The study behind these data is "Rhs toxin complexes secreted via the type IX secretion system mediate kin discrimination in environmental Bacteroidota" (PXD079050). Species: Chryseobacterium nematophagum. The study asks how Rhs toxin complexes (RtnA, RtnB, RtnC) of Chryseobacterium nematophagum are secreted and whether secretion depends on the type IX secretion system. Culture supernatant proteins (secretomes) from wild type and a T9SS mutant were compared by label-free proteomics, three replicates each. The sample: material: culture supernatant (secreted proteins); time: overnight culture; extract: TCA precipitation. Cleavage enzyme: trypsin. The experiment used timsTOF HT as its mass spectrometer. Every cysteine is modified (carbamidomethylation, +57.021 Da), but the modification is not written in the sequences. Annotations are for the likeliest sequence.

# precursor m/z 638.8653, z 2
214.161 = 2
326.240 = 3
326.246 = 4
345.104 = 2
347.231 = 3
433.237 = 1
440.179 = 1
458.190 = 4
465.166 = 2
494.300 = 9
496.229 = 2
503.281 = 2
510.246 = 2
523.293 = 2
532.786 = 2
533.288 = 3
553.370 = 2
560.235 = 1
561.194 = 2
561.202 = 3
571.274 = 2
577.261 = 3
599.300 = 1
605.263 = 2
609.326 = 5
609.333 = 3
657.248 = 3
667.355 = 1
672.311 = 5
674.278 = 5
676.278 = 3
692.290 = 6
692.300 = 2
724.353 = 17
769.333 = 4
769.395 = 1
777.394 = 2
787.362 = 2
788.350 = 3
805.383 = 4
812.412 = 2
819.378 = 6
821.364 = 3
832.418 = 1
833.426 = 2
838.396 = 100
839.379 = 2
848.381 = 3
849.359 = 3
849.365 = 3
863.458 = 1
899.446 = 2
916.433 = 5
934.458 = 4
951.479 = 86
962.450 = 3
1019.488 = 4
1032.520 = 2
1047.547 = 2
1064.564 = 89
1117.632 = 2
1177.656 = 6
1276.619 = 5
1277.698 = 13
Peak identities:
* 347.231 = y3 +SIK
* 494.300 = y4 +F
* 609.326 = y5 +D
* 724.353 = y6 +D
* 838.396 = y7 +N
* 951.479 = y8 +L
* 1064.564 = y9 +I
* 532.786 = y9++
* 1177.656 = y10 +I
* 326.246 = b3 +VII
* 553.370 = b5 +LN
* 821.364 = y7-NH3
* 934.458 = y8-NH3
* 1047.547 = y9-NH3
* 345.104 = internal NDD
* 458.190 = internal LNDD
* 465.166 = internal DDFS
Peptide: VIILNDDFSIK 0.99
Elemental formula: C59H97N13O18 | Theoretical neutral mass: 1275.7075 Da | Bonds covered: 8 of 10 | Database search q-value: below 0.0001 | Order taken from the database: S9-K11